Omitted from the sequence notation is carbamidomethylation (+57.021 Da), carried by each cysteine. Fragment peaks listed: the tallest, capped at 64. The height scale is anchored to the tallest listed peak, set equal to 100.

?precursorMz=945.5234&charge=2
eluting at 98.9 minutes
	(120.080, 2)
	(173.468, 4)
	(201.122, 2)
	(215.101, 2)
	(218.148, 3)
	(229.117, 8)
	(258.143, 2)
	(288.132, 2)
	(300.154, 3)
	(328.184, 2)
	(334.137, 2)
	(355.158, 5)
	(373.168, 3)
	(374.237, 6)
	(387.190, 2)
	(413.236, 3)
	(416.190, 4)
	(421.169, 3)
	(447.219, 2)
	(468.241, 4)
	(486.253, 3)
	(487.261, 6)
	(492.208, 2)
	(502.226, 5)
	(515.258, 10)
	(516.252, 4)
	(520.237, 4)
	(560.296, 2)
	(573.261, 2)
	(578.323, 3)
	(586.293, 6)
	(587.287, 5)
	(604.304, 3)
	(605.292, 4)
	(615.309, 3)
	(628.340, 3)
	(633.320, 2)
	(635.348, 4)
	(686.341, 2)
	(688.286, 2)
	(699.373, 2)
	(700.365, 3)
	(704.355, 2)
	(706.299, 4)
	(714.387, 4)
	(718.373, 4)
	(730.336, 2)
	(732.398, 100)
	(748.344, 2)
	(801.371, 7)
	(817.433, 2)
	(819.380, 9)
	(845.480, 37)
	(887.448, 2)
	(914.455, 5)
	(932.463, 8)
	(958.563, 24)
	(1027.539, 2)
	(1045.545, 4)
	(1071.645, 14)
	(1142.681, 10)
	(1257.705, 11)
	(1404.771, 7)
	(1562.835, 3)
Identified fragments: 120.080 is imm. F, 201.122 is a2, 215.101 is internal DV, 218.148 is y2, 229.117 is b2, 258.143 is internal VGT, 300.154 is internal DAL, 328.184 is b3, 334.137 is internal FDA, 373.168 is internal DVGT, 374.237 is y4, 413.236 is internal DALI, 416.190 is internal PGGFG, 421.169 is internal GTFD, 447.219 is internal FDAL, 468.241 is b5-H2O, 486.253 is b5, 515.258 is internal PGGFGV, 578.323 is y6, 615.309 is b6-H2O, 633.320 is b6, 635.348 is y7, 730.336 is b7-H2O, 732.398 is y8, 748.344 is b7, 801.371 is b8-H2O, 819.380 is b8, 845.480 is y9, 914.455 is b9-H2O, 932.463 is b9, 958.563 is y10, 1027.539 is b10-H2O, 1045.545 is b10, 1071.645 is y11, 1142.681 is y12, 1257.705 is y13, 1404.771 is y14, 1562.835 is y16
Call: IDVGTFDALIIPGGFGVAK [99%]
Modified residues: none | Monoisotopic mass: 1889.0299 Da | Mass error: +1.3 ppm | Matched intensity: 79% | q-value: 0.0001 | From protein: ES1 mitochondrial-like protein (ROHU_006021, A0A498MZM5) | Measured neutral mass: 1889.032 Da | Order taken from the database: I1-D2, G4-T5, G14-F15, G16-V17, A18-K19

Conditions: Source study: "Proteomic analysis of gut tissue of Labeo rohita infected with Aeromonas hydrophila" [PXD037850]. Species sampled: Labeo rohita. Conditions of this sample: material: intestine tissue; treatment: vehicle (PBS injection); time: 48 hours post infection. The digesting enzyme was trypsin. Data were collected with HCD fragmentation on Orbitrap Fusion.